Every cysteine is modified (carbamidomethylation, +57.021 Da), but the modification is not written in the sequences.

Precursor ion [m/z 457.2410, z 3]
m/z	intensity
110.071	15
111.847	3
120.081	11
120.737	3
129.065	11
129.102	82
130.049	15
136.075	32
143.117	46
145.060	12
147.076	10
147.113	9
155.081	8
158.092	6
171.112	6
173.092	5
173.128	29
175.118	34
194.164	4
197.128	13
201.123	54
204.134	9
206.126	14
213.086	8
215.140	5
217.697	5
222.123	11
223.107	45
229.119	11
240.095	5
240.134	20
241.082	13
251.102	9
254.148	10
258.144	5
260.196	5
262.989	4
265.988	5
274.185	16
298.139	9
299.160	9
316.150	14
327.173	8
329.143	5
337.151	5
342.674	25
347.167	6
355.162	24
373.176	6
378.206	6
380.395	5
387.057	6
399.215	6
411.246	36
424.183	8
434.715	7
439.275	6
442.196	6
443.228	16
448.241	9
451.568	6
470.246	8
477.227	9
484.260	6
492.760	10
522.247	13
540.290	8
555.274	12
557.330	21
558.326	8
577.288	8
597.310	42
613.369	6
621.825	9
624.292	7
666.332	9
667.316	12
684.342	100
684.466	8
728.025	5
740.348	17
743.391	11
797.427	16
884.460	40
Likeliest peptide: EKDISLSGEHVR - firm
Matched intensity: 40%
Bond coverage: 10 of 11
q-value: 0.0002
Observed mass: 1368.701 Da
Ion assignments: 684.34 (y6) | 597.31 (y5) | 884.46 (y8) | 411.25 (y3) | 175.12 (y1) | 342.67 (y6^2) | 355.16 (b3-H2O) | 240.13 (b2-H2O) | 274.19 (y2) | 797.43 (y7) | 110.07 (imm H) | 316.15 (internal DIS) | 206.13 (y3^2) | 555.27 (b5-H2O) | 667.32 (y6-NH3) | 666.33 (y6-H2O) | 299.16 (y5^2) | 298.14 (internal DIS-H2O) | 540.29 (y4) | 399.22 (y7^2) | 158.09 (y1-NH3) | 451.57 (parent-NH3^3) | 373.18 (b3) | 258.14 (b2)

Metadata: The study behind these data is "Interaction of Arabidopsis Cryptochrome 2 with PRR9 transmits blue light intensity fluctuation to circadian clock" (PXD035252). The sample was obtained from Arabidopsis thaliana. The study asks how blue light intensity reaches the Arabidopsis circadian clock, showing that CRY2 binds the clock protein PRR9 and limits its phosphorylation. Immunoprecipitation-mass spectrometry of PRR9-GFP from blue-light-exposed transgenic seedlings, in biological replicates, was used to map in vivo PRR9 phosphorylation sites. Sample conditions: genotype: PRR9:PRR9-GFP transgenic; material: seedlings; treatment: blue light 40 µmol m-2 s-1; time: 5 h blue light from ZT0 (ZT5); medium: MS medium with 3% sucrose; extract: GFP-Trap immunoprecipitation of PRR9-GFP, on-bead trypsin digest. The digestion used trypsin. The instrument in this experiment was Orbitrap Fusion Lumos; ions were fragmented by HCD.